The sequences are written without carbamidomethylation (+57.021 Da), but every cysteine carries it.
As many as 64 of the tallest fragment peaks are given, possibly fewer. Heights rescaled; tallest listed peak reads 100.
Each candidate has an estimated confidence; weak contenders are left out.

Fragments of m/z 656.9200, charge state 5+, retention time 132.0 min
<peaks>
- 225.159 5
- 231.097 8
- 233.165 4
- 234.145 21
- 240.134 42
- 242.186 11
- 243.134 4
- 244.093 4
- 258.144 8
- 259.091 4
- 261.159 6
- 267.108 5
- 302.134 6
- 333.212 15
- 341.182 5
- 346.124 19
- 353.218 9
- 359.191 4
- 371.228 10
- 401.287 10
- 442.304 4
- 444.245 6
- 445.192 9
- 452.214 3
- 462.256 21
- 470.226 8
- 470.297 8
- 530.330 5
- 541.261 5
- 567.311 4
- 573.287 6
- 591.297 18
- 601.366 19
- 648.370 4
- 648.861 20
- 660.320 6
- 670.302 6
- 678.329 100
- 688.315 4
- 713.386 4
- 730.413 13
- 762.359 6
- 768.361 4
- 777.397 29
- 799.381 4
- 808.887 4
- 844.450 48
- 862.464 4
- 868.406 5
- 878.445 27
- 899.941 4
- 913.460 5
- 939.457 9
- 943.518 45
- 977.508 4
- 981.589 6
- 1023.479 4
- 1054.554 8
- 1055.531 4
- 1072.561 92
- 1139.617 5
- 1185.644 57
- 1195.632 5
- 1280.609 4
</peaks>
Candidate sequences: {"EKTEAEPTHVN(+0.98)EEKLEHETAVTVSEEVSK": "more likely than not, 65%", "EKTEAEPTHVNEEKLEHETAVTVSEEVSK as its M+1 isotope": "less likely, 25%"}
Either deamidation, or the instrument picked a heavier isotope.
Protein: A-kinase anchor protein 12 (AKAP12, Q02952)
Position in protein: 1344-1372
Species: Homo sapiens
Measured neutral mass: 3279.564 Da
Peak annotations, taking the likeliest candidate: 231.097 internal-TE, 234.145 y2, 240.134 b2-18, 242.186 internal-KL, 243.134 internal-LE, 258.144 b2, 259.091 internal-EE, 267.108 internal-EH, 302.134 internal-TEA, 333.212 y3, 341.182 b3-18, 346.124 internal-SEE, 353.218 internal-EKL-18, 359.191 b3, 371.228 internal-EKL, 444.245 y4-18, 445.192 internal-VSEE, 462.256 y4, 470.226 b4-18, 541.261 b5-18, 573.287 y5-18, 591.297 y5, 660.320 y6-18, 670.302 b6-18, 678.329 y6, 688.315 b6, 777.397 y7, 878.445 y8, 977.508 y9, 1023.479 b9

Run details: The specimen is from Homo sapiens. Sample details: material: eutopic endometrial stromal cells; method: SILAC spike-in standard, Q Exactive LC-MS/MS. For digestion, trypsin was used. How were the ions fragmented? By HCD.